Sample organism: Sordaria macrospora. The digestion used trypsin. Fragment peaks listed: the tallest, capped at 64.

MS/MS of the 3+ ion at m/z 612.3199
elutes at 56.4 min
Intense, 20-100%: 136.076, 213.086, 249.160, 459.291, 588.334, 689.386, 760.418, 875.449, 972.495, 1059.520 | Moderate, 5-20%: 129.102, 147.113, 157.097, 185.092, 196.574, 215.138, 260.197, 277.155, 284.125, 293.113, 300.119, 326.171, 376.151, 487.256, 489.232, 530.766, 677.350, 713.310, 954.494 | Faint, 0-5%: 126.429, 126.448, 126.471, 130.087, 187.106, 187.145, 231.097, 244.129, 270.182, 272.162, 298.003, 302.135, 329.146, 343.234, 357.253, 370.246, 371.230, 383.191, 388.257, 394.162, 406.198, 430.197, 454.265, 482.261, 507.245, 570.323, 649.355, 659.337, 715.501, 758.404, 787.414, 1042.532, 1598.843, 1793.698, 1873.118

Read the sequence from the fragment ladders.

Precursor m/z = 612.3199, charge = 3+, neutral mass = 1833.938 Da.

y ions: C-terminus first, starting mass water plus a proton (19.018):
y1 147.113: +128.095 = K
y2 260.197: +113.084 = L/I
y3 388.257: +128.060 = Q
y4 459.291: +71.034 = A
y5 588.334: +129.043 = E
y6 689.386: +101.052 = T
y7 760.418: +71.032 = A
y8 875.449: +115.031 = D
y9 972.495: +97.046 = P
y10 1059.520: +87.025 = S
The last y ion falls 775.43 short of MH+, which corresponds to unidentified residues

b series (read from the N-terminus; start 1.007, a proton):
b2 277.155: +276.148 = a gap that could be L/I + Y
b3 406.198: +129.043 = E
b4 507.245: +101.047 = T
b6 677.350: +170.105 = a gap that could be A + V, or G + L/I

Joining the ladders at b 677.350 and y 1059.520: 99.08 = V

From these steps alone: [gap 276.148]ET[gap 170.105]VSPDATEAQLK. L = Leu or Ile.

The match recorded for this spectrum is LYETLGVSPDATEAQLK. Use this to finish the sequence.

The gap of 276.148 is LY, calculated 276.147.
The gap of 170.105 is LG, calculated 170.106.
Calculated mass 1833.936 Da; observed 1833.938 Da.

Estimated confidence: 99%
Explained peaks: 147.113: y1, 260.197: y2, 388.257: y3, 459.291: y4, 588.334: y5, 689.386: y6, 760.418: y7, 875.449: y8, 972.495: y9, 1059.520: y10, 277.155: b2, 406.198: b3, 507.245: b4, 677.350: b6, 129.102: y1-18, 130.087: y1-17, 370.246: y3-18, 371.230: y3-17, 570.323: y5-18, 954.494: y9-18, 489.232: b4-18, 659.337: b6-18, 758.404: b7-18, 249.160: a2, 649.355: a6, 157.097: int(GV), 185.092: int(SP), 187.106: int(VS), 187.145: int(TL-28), 213.086: int(PD), 215.138: int(TL), 231.097: int(ET), 244.129: int(GVS), 270.182: int(LGV), 272.162: int(TLG), 284.125: int(PDA), 293.113: int(YE), 300.119: int(SPD), 302.135: int(ATE), 329.146: int(EAQ), 376.151: int(YET-18), 394.162: int(YET), 430.197: int(TEAQ), 136.076: imm Y